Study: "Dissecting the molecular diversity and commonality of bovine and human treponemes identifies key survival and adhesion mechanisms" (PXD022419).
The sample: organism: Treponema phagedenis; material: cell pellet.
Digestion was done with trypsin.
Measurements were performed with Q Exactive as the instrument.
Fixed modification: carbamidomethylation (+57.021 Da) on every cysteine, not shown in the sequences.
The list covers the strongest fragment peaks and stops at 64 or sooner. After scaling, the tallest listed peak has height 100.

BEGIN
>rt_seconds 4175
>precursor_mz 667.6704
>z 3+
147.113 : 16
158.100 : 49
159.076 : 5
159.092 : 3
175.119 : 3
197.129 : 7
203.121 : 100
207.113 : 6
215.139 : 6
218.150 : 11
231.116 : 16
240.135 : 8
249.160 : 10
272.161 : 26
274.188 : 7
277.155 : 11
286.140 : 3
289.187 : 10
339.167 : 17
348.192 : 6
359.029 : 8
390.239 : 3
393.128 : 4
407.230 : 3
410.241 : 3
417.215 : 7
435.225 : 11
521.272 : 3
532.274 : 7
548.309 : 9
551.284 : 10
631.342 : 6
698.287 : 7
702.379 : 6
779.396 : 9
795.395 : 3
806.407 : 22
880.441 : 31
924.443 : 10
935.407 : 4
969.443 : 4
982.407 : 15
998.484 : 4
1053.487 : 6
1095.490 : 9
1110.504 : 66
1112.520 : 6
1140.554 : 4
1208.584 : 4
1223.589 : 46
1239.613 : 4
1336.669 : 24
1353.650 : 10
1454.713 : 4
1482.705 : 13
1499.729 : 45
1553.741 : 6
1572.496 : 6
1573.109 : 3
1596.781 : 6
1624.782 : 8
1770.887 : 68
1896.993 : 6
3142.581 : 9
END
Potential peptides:
- MVSALYLIGEEAAVNEAAK with a sodium ion in place of a proton (+21.982 Da) (unlocalised) (0.90)
Precursor neutral mass: 1999.989 Da
Assigned peaks: 147.113 = y1, 159.076 = int. SA, 203.121 = a2, 218.150 = y2, 231.116 = b2, 249.160 = int. LY-CO, 272.161 = y3-NH3, 277.155 = int. LY, 289.187 = y3, 348.192 = int. ALY, 390.239 = int. LYL, 435.225 = int. SALY, 532.274 = y5, 631.342 = y6, 702.379 = y7, 924.443 = y9, 1053.487 = y10, 1110.504 = y11, 1223.589 = y12, 1336.669 = y13, 1482.705 = y14-NH3, 1499.729 = y14, 1770.887 = y17